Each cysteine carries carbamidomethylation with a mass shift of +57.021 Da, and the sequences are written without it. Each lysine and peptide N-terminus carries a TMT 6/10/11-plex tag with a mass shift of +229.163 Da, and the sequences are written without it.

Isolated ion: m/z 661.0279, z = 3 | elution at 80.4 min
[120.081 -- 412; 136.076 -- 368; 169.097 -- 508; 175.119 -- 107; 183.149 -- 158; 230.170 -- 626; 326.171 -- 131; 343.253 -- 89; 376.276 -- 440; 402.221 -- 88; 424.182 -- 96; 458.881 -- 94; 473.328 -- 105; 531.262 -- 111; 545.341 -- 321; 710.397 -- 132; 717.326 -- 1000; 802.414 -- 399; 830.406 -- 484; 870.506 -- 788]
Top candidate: GDEEGIPAIPIDISGIR (prob. 0.90)
Elemental formula: C84[13C]4H146N21[15N]O29 | Monoisotopic mass: 1980.0731 Da | Protein match: Plastin-2 isoform X1 (lcp1, A0AC58GD79) | Protein positions: 308-324 | Observed mass: 1980.062 Da
Peak identities: 717.326 = b5, 870.506 = y8, 230.170 = cleaved tag, 169.097 = internal PA, 830.406 = b6, 802.414 = a6, 545.341 = y5, 326.171 = internal PID, 531.262 = b3, 175.119 = y1, 402.221 = b2

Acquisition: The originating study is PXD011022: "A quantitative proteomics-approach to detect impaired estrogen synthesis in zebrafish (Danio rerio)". The analysed material came from Danio rerio. Proteolytic enzyme: trypsin. These spectra were measured on Q Exactive.